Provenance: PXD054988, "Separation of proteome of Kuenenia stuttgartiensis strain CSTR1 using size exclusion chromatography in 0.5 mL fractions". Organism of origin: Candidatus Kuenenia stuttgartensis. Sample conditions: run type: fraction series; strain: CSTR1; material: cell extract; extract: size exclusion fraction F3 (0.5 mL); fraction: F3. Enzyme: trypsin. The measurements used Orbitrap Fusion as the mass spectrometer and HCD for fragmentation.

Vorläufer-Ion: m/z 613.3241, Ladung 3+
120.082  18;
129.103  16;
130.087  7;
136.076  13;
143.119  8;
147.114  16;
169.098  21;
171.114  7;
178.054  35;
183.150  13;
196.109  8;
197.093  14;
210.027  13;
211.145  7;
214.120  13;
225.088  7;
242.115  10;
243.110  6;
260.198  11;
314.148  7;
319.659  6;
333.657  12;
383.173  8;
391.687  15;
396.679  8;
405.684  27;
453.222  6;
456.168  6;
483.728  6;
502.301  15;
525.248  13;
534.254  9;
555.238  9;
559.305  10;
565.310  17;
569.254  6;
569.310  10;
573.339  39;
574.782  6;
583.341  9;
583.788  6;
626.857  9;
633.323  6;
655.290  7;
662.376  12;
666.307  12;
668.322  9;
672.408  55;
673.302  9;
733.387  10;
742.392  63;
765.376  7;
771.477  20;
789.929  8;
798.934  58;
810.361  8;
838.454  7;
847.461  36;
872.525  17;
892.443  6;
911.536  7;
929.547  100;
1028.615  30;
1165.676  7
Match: [Carbamidomethyl]-SPLC[Carbamidomethyl]ASHVGTVVANQIK (prob. 70%)
Precursor neutral mass: 1836.950 Da
Peak labels: {"y9": 929.547, "y14^2": 742.392, "y15^2": 798.934, "y6": 672.408, "y5": 573.339, "y16^2": 847.461, "y10": 1028.615, "b7^2": 405.684, "y7": 771.477, "y8": 872.525, "y16^3": 565.310, "y1-H2O": 129.103, "y1": 147.114, "y4": 502.301, "a2": 214.120, "b10-H2O^2": 525.248, "int. PL-CO": 183.150, "y13^2": 662.376, "int. PLC[Carbamidomethyl]ASH": 666.307, "y2": 260.198, "b2": 242.115, "y14-H2O^2": 733.387, "y11^2": 583.341, "b6": 673.302, "b10^2": 534.254, "y12^2": 626.857, "y15-H2O^2": 789.929, "b7-H2O^2": 396.679, "b7": 810.361, "int. VA-CO": 143.119, "y1-NH3": 130.087, "int. ANQ": 314.148, "y11": 1165.676, "y16-H2O^2": 838.454, "y9-H2O": 911.536, "b6-H2O": 655.290, "int. PL": 211.145, "int. VA": 171.114, "b12^2": 633.323, "int. C[Carbamidomethyl]ASH": 456.168, "int. NQ": 243.110, "b9^2": 483.728, "b11^2": 583.788, "b11-H2O^2": 574.782}